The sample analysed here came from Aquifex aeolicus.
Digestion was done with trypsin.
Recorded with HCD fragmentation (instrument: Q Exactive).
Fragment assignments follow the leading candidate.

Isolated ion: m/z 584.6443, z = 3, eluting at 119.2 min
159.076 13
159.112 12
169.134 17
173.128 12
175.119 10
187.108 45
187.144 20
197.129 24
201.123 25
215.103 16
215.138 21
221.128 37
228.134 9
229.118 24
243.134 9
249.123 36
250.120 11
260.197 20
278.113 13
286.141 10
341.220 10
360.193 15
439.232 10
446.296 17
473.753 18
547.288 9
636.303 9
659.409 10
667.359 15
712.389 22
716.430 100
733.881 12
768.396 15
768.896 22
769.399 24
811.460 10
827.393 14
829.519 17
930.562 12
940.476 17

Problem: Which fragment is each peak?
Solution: 159.076 = b2; 215.138 = y4-17^2; 260.197 = y2; 446.296 = y4; 636.303 = b6; 659.409 = y6; 716.430 = y7; 829.519 = y8; 930.562 = y9

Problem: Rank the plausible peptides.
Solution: ASSLNYGETIGNVSVLK - almost certain

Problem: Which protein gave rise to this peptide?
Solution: Uncharacterized protein (aq_374, O66697), residues 14 to 30.

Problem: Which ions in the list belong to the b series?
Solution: b2 and b6.